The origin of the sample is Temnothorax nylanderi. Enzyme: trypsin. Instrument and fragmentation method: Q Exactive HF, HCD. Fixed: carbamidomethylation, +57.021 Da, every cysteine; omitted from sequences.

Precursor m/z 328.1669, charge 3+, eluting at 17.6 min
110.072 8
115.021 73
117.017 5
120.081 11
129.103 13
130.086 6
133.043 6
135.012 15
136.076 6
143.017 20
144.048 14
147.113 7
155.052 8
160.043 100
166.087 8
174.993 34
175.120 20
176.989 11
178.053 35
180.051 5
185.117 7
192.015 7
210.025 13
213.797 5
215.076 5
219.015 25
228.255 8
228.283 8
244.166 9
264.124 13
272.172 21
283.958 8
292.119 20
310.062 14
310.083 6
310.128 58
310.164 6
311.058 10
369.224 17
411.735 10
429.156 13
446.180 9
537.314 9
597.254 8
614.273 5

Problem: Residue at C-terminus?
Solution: Arginine (R).

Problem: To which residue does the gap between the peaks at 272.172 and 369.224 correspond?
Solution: The observed gap, 97.052, agrees with the residue mass of proline (P), 97.053.

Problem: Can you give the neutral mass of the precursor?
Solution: First m/z − 1.00728, then × 3: 981.479 Da.

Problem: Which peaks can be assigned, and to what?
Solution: 175.120 = y1 +R; 272.172 = y2 +P; 369.224 = y3 +P; 185.117 = y3++; 537.314 = y5 +PA; 411.735 = y7++ +ER; 446.180 = b3 +CER; 614.273 = b5 +PA; 429.156 = b3-NH3; 597.254 = b5-NH3; 133.043 = a1

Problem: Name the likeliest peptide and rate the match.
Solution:
1. CERPAPPR - 99%

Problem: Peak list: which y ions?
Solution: y1, y2, y3, y5 and y7.

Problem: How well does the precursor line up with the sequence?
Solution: The m/z should be 328.1678 in theory, so the error is -2.6 ppm.

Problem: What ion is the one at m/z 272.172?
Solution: The peak at m/z 272.172 is the ion y2, which here means the last 2 residues (PR), charge 1+.